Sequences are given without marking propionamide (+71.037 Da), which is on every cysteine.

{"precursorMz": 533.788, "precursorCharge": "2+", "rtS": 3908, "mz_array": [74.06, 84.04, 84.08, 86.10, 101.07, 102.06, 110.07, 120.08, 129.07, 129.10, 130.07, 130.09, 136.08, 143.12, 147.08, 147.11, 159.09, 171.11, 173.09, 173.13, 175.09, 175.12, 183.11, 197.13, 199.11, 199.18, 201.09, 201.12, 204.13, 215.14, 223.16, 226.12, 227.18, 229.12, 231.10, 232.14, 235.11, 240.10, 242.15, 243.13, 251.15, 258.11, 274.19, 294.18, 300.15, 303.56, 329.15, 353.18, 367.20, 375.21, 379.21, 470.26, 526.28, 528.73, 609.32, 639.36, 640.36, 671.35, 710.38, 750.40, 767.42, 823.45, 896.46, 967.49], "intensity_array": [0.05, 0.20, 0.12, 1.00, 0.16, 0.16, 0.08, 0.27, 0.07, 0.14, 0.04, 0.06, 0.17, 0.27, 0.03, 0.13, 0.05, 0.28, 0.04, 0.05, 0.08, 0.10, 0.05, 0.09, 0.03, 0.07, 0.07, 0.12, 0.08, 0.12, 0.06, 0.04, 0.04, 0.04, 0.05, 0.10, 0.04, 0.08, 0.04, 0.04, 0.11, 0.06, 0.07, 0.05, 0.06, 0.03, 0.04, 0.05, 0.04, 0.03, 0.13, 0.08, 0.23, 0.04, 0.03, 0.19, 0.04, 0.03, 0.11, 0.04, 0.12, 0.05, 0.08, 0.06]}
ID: VAEQLFFGR, very strong
Chemical formula: C50H75N13O13
Share of listed intensity explained: 58%
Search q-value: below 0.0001
Protein match: AAA+ ATPase domain-containing protein (LOC532875, A0AAA9T341)
Position in protein: 603-611
Order taken from the database: none
Fragment assignments:
mz,ion
84.04,E-H2O immonium
86.10,L/I immonium
101.07,Q immonium
102.06,E immonium
120.08,F immonium
143.12,a_2
171.11,b_2
173.09,AE-CO internal
175.12,y_1
201.09,AE internal
232.14,y_2
240.10,EQ-H2O internal
242.15,QL internal
258.11,EQ internal
300.15,b_3
329.15,AEQ internal
379.21,y_3
526.28,y_4
639.36,y_5
750.40,y_6-NH3
767.42,y_6
896.46,y_7
967.49,y_8

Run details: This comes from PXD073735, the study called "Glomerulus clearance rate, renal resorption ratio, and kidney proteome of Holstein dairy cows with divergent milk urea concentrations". The sample analysed here came from Bos taurus. Sample details: strain: German Holstein; material: kidney cortex and medulla; medium: total mixed ration, 15% crude protein. For digestion, trypsin was used. Spectra from Q Exactive HF.